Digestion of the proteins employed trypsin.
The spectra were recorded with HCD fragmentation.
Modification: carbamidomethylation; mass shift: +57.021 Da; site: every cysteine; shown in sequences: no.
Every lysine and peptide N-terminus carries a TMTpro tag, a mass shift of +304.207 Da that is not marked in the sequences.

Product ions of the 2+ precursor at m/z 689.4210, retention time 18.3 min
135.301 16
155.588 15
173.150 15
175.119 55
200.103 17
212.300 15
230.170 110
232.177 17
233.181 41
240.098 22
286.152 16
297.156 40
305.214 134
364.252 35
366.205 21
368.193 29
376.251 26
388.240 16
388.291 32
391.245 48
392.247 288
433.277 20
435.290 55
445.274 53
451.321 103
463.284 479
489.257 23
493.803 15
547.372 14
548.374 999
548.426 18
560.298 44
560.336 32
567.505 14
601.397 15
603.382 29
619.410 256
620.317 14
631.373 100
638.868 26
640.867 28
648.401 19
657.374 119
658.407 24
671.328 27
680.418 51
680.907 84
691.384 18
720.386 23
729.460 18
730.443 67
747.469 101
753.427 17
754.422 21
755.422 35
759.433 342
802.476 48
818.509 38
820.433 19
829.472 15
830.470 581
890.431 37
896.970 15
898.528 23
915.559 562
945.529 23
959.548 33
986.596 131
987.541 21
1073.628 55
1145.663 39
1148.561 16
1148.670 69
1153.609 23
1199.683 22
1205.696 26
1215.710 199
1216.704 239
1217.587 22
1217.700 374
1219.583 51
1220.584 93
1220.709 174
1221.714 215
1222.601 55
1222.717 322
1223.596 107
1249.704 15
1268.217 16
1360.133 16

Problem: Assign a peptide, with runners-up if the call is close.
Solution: SAPAQAPK (99%)

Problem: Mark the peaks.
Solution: 200.103 (int(AQ)) | 297.156 (int(PAQ)) | 305.214 (whole tag) | 364.252 (a1) | 368.193 (int(APAQ)) | 392.247 (b1) | 435.290 (a2) | 445.274 (b2-H2O) | 451.321 (y1) | 463.284 (b2) | 493.803 (y7^2) | 548.374 (y2) | 560.336 (b3) | 601.397 (y3-H2O) | 603.382 (a4) | 619.410 (y3) | 631.373 (b4) | 680.418 (prec-H2O^2) | 680.907 (prec-NH3^2) | 729.460 (y4-H2O) | 730.443 (y4-NH3) | 747.469 (y4) | 759.433 (b5) | 802.476 (a6) | 818.509 (y5) | 830.470 (b6) | 898.528 (y6-NH3) | 915.559 (y6) | 986.596 (y7)